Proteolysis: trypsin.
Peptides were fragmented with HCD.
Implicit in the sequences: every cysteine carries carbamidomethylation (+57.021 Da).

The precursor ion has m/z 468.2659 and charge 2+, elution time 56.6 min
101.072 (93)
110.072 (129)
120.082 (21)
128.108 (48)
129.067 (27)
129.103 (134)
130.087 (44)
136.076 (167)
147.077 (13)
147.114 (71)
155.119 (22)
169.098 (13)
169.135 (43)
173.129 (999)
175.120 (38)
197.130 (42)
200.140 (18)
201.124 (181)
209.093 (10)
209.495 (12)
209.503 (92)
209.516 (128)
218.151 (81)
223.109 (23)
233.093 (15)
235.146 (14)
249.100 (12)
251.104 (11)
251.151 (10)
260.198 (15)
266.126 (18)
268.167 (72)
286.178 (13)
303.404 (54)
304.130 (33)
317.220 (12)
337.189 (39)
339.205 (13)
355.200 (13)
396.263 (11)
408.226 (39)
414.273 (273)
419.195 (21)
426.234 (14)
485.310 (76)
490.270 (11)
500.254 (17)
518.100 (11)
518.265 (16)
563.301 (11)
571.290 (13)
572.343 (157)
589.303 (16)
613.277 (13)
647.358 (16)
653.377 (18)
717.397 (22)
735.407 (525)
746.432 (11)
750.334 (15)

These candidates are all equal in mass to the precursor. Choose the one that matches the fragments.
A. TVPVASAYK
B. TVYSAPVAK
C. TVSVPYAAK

B, which is TVYSAPVAK. b and y ions matched to peaks: 3 for A, 8 for B and 4 for C.

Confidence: firm
Ion assignments: 129.103 y1-H2O+ | 130.087 y1-NH3+ | 136.076 immonium Y | 147.114 y1+ | 169.098 internal AP | 169.135 internal PV-CO | 173.129 a2+ | 197.130 internal PV | 200.140 y2-H2O+ | 201.124 b2+ | 218.151 y2+ | 223.109 internal YS-CO | 233.093 internal YS-H2O | 251.104 internal YS | 268.167 internal APV | 317.220 y3+ | 339.205 internal APVA | 355.200 internal SAPV | 396.263 y4-H2O+ | 414.273 y4+ | 419.195 internal YSAP | 485.310 y5+ | 572.343 y6+ | 717.397 y7-H2O+ | 735.407 y7+